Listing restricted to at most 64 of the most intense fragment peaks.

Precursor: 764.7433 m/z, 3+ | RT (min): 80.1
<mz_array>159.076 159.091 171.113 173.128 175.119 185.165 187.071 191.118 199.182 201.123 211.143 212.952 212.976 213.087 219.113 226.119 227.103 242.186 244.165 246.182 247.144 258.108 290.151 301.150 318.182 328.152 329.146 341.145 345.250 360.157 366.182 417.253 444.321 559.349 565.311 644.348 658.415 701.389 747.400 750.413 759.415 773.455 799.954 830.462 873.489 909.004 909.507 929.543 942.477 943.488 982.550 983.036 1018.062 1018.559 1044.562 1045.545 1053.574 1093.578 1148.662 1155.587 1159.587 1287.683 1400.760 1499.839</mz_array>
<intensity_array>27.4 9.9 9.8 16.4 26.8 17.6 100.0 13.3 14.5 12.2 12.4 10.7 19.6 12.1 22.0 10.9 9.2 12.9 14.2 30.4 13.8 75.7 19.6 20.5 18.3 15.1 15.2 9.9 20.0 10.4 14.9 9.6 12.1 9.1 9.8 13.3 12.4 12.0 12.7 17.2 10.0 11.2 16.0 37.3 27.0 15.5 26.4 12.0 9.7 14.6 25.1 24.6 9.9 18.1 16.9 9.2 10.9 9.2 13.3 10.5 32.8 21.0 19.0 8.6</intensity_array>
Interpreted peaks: y2 +VK 246.182, y3 +V 345.250, y3++ 173.128, y4 +V 444.321, y5 +D 559.349, y6 +V 658.415, y7 +D 773.455, y8 +G 830.462, y9 +V 929.543, y10 +D 1044.562, y11 +D 1159.587, y12 +K 1287.683, y12++ 644.348, y13 +L 1400.760, y14 +V 1499.839, y14++ 750.413, y15++ +V 799.954, y16++ +F 873.489, y17++ +A 909.004, y18++ +F 982.550, y19++ +A 1018.062, y20++ +A 1053.574, b2 +GE 187.071, b3 +A 258.108, b4 +A 329.146, a2 159.076, a4 301.150, internal-AF-CO 191.118, internal-AF 219.113, internal-LK 242.186, internal-FV 247.144, internal-AAF 290.151, internal-AFV 318.182, internal-FAF 366.182, internal-AFVV 417.253, y17++ M+1 909.507, y19++ M+1 1018.559
Interpretation: GEAAFAFVVLKDDVGDVDVVVK
How sure: almost certain, 99%
Mods: none; Chemical formula: C105H166N24O33; Precursor error: +1.4 ppm; Share of listed intensity explained: 70%; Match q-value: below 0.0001; Neutral mass: 2291.208 Da

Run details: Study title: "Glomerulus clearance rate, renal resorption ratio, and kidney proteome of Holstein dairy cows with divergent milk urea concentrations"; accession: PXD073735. Origin (species): Bos taurus. Sample conditions: strain: German Holstein; material: kidney cortex and medulla; medium: total mixed ration, 15% crude protein. Proteins were subjected to digestion with trypsin. Analysis was carried out on Q Exactive HF.